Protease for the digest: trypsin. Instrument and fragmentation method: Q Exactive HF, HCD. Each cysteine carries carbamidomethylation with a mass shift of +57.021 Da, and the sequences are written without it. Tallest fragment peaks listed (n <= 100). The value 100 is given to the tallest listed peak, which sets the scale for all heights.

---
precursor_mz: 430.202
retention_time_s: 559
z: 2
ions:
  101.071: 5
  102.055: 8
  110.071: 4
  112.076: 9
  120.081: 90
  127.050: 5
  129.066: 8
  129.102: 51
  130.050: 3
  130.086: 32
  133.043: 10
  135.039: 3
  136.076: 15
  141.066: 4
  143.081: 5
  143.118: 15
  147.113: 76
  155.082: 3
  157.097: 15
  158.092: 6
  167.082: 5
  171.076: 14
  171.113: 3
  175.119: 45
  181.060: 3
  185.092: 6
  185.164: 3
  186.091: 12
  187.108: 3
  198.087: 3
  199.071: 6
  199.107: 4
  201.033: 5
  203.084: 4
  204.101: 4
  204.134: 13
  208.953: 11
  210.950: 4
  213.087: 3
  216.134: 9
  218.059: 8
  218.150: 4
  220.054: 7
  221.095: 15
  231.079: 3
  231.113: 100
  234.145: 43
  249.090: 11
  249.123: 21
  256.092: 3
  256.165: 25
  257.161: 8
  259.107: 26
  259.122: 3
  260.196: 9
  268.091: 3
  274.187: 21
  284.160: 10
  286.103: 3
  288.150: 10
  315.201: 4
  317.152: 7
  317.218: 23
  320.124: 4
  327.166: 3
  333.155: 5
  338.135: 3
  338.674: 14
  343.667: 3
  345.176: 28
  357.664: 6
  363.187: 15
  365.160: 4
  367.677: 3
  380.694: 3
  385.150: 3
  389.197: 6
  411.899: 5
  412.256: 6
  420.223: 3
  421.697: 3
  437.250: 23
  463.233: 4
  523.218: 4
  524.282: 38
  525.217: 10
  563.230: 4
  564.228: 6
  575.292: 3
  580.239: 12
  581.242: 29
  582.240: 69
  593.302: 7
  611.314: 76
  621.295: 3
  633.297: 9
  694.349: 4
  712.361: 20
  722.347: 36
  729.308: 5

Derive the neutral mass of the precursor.
Neutral mass = 2 × (m/z − 1.00728) = 858.389 Da.

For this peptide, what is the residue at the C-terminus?
Arginine, i.e. R.

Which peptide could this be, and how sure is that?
{"M(+15.99)TSSYVR": "almost certain, 99%"}

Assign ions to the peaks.
175.12 = y1 | 274.19 = y2 | 437.25 = y3 | 524.28 = y4 | 611.31 = y5 | 712.36 = y6 | 249.09 = b2 | 158.09 = y1-NH3 | 257.16 = y2-NH3 | 420.22 = y3-NH3 | 593.30 = y5-H2O | 694.35 = y6-H2O | 185.09 = b2-CH4SO | 231.08 = b2-H2O | 221.10 = a2 | 320.12 = int SSY-H2O | 338.14 = int SSY | 136.08 = Imm-Y

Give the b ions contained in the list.
b2.

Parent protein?
(thale cress) hypothetical protein (AT9943_LOCUS7852, A0A7G2EEC1, Arabidopsis thaliana), residues 140 to 146 (shared; other genes: 4).

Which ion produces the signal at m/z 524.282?
Identity of m/z 524.282: y4 - the last 4 residues (SYVR), charge 1+.

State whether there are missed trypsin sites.
No missed cleavages.